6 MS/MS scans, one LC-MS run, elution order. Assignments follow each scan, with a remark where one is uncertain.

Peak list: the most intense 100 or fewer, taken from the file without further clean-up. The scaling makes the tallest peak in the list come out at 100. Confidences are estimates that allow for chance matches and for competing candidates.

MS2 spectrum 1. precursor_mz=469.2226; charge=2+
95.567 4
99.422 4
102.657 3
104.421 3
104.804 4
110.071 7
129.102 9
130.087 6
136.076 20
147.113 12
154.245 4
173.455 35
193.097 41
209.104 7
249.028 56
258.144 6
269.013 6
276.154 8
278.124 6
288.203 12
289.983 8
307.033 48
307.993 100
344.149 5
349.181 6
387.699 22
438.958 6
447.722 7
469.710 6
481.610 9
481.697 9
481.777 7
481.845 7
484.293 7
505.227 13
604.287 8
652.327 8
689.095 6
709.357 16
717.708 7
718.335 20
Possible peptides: unidentified

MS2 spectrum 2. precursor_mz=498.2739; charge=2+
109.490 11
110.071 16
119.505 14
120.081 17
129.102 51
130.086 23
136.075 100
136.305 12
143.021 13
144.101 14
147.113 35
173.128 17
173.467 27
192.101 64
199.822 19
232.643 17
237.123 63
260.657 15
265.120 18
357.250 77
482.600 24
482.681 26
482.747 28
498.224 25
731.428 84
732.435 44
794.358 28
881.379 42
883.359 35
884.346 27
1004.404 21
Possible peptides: unassigned

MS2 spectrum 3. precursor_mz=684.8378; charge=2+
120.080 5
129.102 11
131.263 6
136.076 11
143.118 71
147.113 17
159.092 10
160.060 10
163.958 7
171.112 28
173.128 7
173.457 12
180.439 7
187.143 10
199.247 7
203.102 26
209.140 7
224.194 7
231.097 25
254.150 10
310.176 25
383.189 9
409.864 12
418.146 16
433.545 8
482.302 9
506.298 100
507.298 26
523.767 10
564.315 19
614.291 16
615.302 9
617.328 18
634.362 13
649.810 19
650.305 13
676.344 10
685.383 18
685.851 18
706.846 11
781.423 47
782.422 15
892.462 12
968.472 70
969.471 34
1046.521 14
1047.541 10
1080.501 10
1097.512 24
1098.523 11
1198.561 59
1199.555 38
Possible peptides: unassigned

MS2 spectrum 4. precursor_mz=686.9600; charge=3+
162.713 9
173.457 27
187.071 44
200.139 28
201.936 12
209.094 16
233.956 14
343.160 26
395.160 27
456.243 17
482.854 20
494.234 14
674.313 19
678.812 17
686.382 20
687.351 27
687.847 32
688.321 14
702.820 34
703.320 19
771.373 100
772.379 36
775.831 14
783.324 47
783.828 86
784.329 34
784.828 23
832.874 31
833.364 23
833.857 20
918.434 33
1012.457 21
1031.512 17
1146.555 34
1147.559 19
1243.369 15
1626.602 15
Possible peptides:
#1 (pyro)-QPGEVC(cm)GPTHFQC(cm)VSTNR, very likely, 90%
Annotated peaks: 783.828 is y13++ iso1, 783.324 is y13++, 702.820 is y12++, 784.329 is y13++ iso2, 832.874 is y14++, 395.160 is b4, 784.828 is y13++ iso3, 1012.457 is y8, 703.320 is y12++ iso1, 674.313 is y11++, 209.094 is b2, 494.234 is b5

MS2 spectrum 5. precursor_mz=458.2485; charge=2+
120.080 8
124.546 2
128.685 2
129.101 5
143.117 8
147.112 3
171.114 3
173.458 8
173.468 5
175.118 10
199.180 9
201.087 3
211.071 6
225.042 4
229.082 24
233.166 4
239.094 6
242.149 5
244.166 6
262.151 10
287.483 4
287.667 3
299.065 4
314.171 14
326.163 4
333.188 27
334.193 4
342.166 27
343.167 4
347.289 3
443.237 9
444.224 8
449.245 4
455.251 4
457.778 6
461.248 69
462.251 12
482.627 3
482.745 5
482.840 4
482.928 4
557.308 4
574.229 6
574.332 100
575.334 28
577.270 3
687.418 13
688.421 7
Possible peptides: none found

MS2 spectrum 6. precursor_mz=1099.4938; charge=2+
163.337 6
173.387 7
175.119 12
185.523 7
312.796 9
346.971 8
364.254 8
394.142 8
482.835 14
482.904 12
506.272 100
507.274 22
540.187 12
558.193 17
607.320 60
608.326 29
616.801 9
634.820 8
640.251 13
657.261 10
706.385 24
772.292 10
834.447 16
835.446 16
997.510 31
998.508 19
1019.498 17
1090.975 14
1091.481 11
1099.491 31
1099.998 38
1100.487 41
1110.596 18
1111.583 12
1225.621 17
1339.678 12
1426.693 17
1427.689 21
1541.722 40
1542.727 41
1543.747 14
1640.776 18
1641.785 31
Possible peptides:
#1 C(cm)PNGQVDSNDIYQVTPAYR, near certain, 99%
Annotated peaks: 506.272 is y4, 607.320 is y5, 1542.727 is y13 iso1, 1541.722 is y13, 1099.998 is prec++ iso1, 1099.491 is prec++, 997.510 is y8, 1641.785 is y14 iso1, 608.326 is y5 iso1, 706.385 is y6, 507.274 is y4 iso1, 1427.689 is y12 iso1, 998.508 is y8 iso1, 1110.596 is y9, 1640.776 is y14, 1426.693 is y12, 558.193 is b5, 1225.621 is y10, 835.446 is y7 iso1, 834.447 is y7, 1090.975 is prec-NH3++, 1339.678 is y11, 540.187 is b5-H2O, 175.119 is y1, 1091.481 is prec-NH3++ iso1, 772.292 is b7, 657.261 is b6

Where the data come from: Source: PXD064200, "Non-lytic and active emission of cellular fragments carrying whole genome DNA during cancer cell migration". Sample: Mus musculus. The protease used was trypsin. Instrument for these spectra: Orbitrap Fusion.